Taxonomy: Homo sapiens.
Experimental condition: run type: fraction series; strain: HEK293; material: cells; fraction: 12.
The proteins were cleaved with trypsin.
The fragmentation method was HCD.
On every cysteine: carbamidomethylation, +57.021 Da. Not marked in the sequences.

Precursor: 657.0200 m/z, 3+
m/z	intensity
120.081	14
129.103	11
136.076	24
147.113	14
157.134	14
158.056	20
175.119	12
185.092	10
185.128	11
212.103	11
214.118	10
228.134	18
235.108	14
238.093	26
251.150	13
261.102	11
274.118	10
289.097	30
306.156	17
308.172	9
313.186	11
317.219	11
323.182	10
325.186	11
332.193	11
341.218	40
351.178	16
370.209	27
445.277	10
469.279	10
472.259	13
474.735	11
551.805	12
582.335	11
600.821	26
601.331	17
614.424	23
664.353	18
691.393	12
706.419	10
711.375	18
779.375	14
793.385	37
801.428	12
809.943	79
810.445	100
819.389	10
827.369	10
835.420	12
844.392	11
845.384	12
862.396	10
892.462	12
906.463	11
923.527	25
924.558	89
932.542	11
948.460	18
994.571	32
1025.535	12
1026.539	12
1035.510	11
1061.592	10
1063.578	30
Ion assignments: y1-H2O at 129.103, y1 at 147.113, b2 at 238.093, a3 at 323.182, y3 at 332.193, b3 at 351.178, y4 at 445.277, y5 at 582.335, y6 at 711.375, y15-NH3++ at 801.428, y15++ at 809.943, y7 at 810.445, b8-H2O at 844.392, y8 at 923.527, y9 at 994.571
Peptide: [+43.0058]-HGLPPSETIAIVEHINAK
ID confidence: 99%
Calculated monoisotopic mass: 1968.0429 Da; Bond coverage: 10 of 17; Order not fixed by the main ion series: H1-G2, P4-I9, N16-A17